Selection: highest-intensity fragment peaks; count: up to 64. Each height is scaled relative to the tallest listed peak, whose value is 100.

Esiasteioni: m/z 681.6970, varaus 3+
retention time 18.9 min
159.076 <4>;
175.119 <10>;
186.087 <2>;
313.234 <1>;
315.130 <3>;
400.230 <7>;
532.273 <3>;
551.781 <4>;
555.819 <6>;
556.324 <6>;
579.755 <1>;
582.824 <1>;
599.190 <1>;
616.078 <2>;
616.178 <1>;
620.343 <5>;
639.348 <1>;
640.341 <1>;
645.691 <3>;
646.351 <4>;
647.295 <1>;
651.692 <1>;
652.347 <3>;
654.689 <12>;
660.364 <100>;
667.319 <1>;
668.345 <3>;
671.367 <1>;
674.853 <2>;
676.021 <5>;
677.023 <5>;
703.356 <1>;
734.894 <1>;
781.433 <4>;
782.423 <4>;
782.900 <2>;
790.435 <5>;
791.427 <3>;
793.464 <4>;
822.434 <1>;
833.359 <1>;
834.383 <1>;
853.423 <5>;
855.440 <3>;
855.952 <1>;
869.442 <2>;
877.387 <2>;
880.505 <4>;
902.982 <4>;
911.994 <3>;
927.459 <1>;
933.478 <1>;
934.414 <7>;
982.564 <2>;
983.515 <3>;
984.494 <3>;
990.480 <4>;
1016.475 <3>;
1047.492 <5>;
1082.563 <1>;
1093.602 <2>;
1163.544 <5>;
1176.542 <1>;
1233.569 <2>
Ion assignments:
175.119 y1
400.230 y3
555.819 y10 2+
620.343 y11 2+
556.324 b5
703.356 b6
990.480 b9
1047.492 b10
822.434 b15 2+
668.345 y5-NH3
781.433 y6-NH3
880.505 y7-NH3
1093.602 y10-NH3
869.442 b8-CH4SO
1082.563 b11-CH4SO
660.364 precursor-CH4SO 3+
676.021 precursor-NH3 3+
Likeliest peptide: RLQSAM[Oxidation]TEGGVVLREPQR (probable)
PTMs: oxidation on M6 | Molecular formula: C84H147N29O28S | Precursor mass error: +0.0 ppm | Species: Homo sapiens | Neutral mass: 2042.069 Da | Order taken from the database: R1-A5, V11-E15, P16-Q17

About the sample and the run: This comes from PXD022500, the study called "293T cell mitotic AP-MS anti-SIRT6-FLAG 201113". Taxonomy: Homo sapiens. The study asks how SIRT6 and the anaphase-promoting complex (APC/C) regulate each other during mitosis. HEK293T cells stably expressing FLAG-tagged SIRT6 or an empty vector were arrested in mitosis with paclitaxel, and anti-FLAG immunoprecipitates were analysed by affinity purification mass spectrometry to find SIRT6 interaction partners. The sample: strain: HEK293T; material: cells; treatment: paclitaxel (mitotic arrest); time: mitosis; medium: DMEM with 10% fetal bovine serum; extract: anti-FLAG immunoprecipitation, in-gel digest. Proteolysis was carried out with trypsin. The measurements used Q Exactive HF as the mass spectrometer and HCD for fragmentation.